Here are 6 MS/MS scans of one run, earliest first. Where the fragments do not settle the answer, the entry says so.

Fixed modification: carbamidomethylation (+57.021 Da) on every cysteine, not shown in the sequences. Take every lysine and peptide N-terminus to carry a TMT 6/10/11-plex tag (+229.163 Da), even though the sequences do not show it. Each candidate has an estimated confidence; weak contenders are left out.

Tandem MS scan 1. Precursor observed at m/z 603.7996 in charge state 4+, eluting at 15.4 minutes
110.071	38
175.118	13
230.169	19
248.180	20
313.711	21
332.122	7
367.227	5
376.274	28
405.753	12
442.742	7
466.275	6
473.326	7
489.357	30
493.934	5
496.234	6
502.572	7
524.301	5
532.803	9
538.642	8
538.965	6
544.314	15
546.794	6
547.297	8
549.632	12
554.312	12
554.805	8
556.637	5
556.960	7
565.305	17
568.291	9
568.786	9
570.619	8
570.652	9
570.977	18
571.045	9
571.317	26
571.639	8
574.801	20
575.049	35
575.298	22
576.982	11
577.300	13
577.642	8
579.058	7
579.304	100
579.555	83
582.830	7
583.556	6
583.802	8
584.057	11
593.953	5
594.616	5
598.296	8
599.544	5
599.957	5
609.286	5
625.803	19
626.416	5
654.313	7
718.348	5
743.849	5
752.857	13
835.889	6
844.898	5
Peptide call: ARPNSEHNN[Deamidated]GQS[Phospho]PSHLK
Reliability: low, 50%
Also possible: another sequence or form [low, 50%]
Observed mass: 2411.169 Da
Interpreted peaks:
- precursor-H3PO4++++, 579.304
- precursor-H3PO4++++ 13C, 579.555
- H immonium, 110.071
- y2, 489.357
- y1, 376.274
- y3++, 313.711
- b9++, 625.803
- intact tag, 230.169
- b12-H3PO4++, 752.857
- y5++, 405.753
- y8-H3PO4++, 532.803
- b8++, 568.291
- b6++, 442.742
- b10++, 654.313
- precursor-NH3++++, 599.544
- y3, 626.416
- b11++, 718.348
- b14-H3PO4++, 844.898

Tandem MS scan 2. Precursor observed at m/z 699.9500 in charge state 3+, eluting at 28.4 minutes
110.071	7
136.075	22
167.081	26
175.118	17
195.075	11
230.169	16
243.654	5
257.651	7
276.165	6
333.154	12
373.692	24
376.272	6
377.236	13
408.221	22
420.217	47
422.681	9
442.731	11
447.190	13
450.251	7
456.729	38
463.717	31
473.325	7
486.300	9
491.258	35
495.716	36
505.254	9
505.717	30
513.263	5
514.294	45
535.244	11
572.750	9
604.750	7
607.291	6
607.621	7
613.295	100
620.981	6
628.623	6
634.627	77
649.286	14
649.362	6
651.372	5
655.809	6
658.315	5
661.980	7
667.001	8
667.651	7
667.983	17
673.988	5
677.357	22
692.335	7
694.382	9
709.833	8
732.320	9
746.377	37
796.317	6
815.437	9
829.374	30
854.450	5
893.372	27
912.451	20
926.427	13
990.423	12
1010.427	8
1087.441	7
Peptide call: FHYS[Phospho]PS[Phospho]PPM[Oxidation]NN[Deamidated]GTSR
Reliability: moderate, 70%
Also possible: another sequence or form [very low, 30%]
Observed mass: 2096.828 Da
Interpreted peaks:
- y4, 420.217
- b2, 514.294
- b4-H3PO4, 746.377
- y9++, 495.716
- y9-CH4SO++, 463.717
- b6-H3PO4++, 505.717
- y8-CH4SO, 829.374
- y8, 893.372
- b4-H3PO4++, 373.692
- Y immonium, 136.075
- b3, 677.357
- y1, 175.118
- intact tag, 230.169
- y6, 649.286
- y8++, 447.190
- b1, 377.236
- y9-CH4SO, 926.427
- y9, 990.423
- y5, 535.244
- b4++, 422.681
- y7-CH4SO, 732.320
- a2, 486.300
- b6-H3PO4, 1010.427
- b2++, 257.651
- H immonium, 110.071
- a3, 649.362
- y7, 796.317

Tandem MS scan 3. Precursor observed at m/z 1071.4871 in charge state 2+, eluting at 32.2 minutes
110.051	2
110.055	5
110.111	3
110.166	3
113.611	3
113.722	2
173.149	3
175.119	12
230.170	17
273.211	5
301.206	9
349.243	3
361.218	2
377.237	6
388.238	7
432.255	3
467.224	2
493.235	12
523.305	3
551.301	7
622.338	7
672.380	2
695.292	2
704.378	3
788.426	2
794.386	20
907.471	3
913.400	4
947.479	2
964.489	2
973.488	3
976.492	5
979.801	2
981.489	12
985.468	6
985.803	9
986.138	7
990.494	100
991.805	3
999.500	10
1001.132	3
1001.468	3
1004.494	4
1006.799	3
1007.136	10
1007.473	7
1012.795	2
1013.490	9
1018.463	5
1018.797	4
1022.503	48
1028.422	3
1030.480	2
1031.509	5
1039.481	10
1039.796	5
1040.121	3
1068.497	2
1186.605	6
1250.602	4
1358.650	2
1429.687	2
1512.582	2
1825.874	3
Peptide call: ASYAGDLS[Phospho]SEM[Oxidation]SSVASVR
Reliability: high, 95%
Error: +2.1 ppm
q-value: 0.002
Observed mass: 2140.960 Da
Interpreted peaks:
- precursor-H3PO4++, 1022.503
- b6, 794.386
- intact tag, 230.170
- y1, 175.119
- precursor-CH4SO++, 1039.481
- b1, 301.206
- b4, 622.338
- b3, 551.301
- b2, 388.238
- b8-H3PO4, 976.492
- a1, 273.211
- y12-H3PO4, 1250.602
- y10-CH4SO, 1004.494
- y4, 432.255
- a3, 523.305
- b7, 907.471
- y10, 1068.497
- y3, 361.218
- y8-CH4SO, 788.426

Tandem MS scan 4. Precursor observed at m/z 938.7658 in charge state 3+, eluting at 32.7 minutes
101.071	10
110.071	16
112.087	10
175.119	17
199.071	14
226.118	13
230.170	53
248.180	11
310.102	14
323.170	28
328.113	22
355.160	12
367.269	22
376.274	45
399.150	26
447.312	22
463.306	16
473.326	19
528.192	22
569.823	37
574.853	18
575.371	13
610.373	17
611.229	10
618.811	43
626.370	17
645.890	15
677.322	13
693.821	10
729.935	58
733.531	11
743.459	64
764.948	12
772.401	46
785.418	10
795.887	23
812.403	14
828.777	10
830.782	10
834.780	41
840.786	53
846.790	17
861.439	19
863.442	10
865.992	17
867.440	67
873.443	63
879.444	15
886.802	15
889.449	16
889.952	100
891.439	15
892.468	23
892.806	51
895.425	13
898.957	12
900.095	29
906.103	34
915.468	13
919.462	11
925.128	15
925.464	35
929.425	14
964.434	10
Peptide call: SSLGES[Phospho]PLRPSST[Phospho]ESS[Phospho]PAQAK
Reliability: very low, 25%
Also possible: SSLGES[Phospho]PLRPSS[Phospho]TESS[Phospho]PAQAK [very low, 20%]; SSLGES[Phospho]PLRPS[Phospho]STESS[Phospho]PAQAK [very low, 5%]; SSLGES[Phospho]PLRPSSTES[Phospho]S[Phospho]PAQAK [very low, 5%]; another sequence or form [low, 45%]
Positional isomers that this scan does not fully resolve.
Observed mass: 2813.276 Da
Interpreted peaks, taking the likeliest candidate:
- y5, 743.459
- intact tag, 230.170
- b6-H3PO4, 772.401
- y1, 376.274
- b9++, 618.811
- b9-H3PO4++, 569.823
- precursor-H3PO4+++, 906.103
- b13-H3PO4++, 795.887
- y2, 447.312
- y3, 575.371
- Q immonium, 101.071
- y15-NH3++, 964.434
- R-NH3 immonium, 112.087

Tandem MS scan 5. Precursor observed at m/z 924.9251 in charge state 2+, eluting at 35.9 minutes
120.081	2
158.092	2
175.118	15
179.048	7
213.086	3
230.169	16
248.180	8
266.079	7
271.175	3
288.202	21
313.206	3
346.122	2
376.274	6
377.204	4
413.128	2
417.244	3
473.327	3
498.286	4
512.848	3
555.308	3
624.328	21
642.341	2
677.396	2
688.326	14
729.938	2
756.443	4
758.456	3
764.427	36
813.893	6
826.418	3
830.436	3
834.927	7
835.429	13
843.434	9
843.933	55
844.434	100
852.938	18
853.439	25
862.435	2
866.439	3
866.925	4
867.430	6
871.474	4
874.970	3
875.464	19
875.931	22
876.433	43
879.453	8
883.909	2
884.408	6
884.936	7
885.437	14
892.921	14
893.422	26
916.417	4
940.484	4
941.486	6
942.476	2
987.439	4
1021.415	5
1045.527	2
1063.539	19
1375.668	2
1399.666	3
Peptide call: M[Oxidation]GQGSPS[Phospho]N[Deamidated]SFIEIR
Reliability: moderate, 70%
Also possible: another sequence or form [very low, 30%]
Observed mass: 1847.836 Da
Interpreted peaks:
- precursor-H3PO4++ 13C, 876.433
- y6, 764.427
- precursor-CH4SO++ 13C, 893.422
- precursor-H3PO4++, 875.931
- y2, 288.202
- intact tag, 230.169
- y1, 175.118
- b5-H2O, 688.326
- precursor-CH4SO++, 892.921
- y7, 879.453
- b8-CH4SO, 1021.415
- b1, 377.204
- b8-H3PO4, 987.439
- b3-CH4SO, 498.286
- y3, 417.244
- y2-NH3, 271.175
- b4-CH4SO, 555.308
- y1-NH3, 158.092
- y9-H3PO4, 1045.527
- b5-CH4SO, 642.341
- y5, 677.396
- F immonium, 120.081
- y7-NH3, 862.435

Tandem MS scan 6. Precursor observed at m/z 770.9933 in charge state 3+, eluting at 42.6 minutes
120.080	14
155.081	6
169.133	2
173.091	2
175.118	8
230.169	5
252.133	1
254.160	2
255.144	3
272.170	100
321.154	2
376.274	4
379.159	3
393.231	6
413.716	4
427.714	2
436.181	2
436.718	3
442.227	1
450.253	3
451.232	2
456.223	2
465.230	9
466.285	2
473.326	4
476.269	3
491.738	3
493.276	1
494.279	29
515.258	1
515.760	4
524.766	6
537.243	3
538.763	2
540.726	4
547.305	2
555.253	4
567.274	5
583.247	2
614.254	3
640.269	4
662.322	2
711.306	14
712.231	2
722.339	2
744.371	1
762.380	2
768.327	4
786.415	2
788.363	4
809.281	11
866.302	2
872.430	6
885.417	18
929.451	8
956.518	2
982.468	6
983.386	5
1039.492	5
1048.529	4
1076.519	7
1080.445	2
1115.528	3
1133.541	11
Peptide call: YTPPS[Phospho]N[Deamidated]GFGPPGS[Phospho]FQDPR
Reliability: high, 90%
Error: -0.8 ppm
Protein match: Occludin (si:ch73-61d6.3, A0A8M1PUX9)
Organism: Danio rerio
Observed mass: 2309.958 Da
Interpreted peaks:
- y2, 272.170
- b2, 494.279
- y8-H3PO4, 885.417
- F immonium, 120.080
- b9-H3PO4, 1133.541
- b7-H3PO4, 929.451
- y1, 175.118
- b8-H3PO4, 1076.519
- b6-H3PO4, 872.430
- y9-H3PO4, 982.468
- int(GP), 155.081
- b1, 393.231
- y10-H3PO4, 1039.492
- intact tag, 230.169
- y8, 983.386
- y9++, 540.726
- y7-H3PO4, 788.363
- y9-H3PO4++, 491.738
- y2-NH3, 255.144
- b2-H2O, 476.269
- y2-H2O, 254.160
- a2, 466.285
- y5, 662.322
- y9, 1080.445
- int(PGS[Phospho]FQD), 712.231
- int(GPP), 252.133
- y4, 515.258

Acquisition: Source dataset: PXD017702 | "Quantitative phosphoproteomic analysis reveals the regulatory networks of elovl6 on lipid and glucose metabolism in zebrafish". The origin of the sample is Danio rerio. The study asks how loss of the fatty acid elongase elovl6 rewires lipid and glucose metabolism in zebrafish liver. Livers of wild-type and elovl6 knockout fish (three fish pooled per sample, three samples per genotype) were analysed by transcriptomics, TMT proteomics and TMT phosphoproteomics. These runs are high-pH fractions of one TMT-labelled, phosphopeptide-enriched pool holding both genotypes. Sample details: material: liver; extract: IMAC phosphopeptide enrichment; tmt mix: wild type and elovl6 knockout livers. Protease for the digest: trypsin. Acquisition details: instrument Q Exactive Plus, fragmentation HCD.